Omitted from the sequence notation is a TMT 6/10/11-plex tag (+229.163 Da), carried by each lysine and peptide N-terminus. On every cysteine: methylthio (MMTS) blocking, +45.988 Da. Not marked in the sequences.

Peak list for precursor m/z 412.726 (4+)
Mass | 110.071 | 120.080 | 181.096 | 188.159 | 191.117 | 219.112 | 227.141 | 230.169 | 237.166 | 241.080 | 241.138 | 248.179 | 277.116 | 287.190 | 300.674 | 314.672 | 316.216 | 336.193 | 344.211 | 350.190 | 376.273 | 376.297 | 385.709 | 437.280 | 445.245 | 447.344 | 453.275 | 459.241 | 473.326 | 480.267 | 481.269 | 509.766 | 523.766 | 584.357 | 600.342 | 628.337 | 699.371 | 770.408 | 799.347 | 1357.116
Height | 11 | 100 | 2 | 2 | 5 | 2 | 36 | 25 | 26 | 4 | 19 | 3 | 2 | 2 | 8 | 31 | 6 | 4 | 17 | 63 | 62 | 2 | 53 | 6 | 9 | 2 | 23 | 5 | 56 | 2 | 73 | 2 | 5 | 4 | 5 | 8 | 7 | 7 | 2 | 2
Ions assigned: imm H 110.071, imm F 120.080, int FA-CO 191.117, int FA 219.112, intact tag 230.169, y2 2+ 237.166, b3 2+ 241.138, int FE 277.116, b1 287.190, b4 2+ 314.672, a2 316.216, b2 344.211, b5 2+ 350.190, y1 376.273, b6 2+ 385.709, a3 453.275, b7 2+ 459.241, y2 473.326, b3 481.269, b8 2+ 523.766, y3-H2O 584.357, a4 600.342, b4 628.337, b5 699.371, b6 770.408
Match: GGHFAAFEEPK, probability 99%
Modifications: only the fixed ones
Molecular formula: C71[13C]8H116N16[15N]2O20
Calculated monoisotopic mass: 1646.8822 Da
Share of listed intensity explained: 88%
Bond coverage: 10 of 10

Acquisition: Species in the dataset: Mus musculus and Rattus norvegicus. The protease used was trypsin. The mass spectrometer was Q Exactive HF.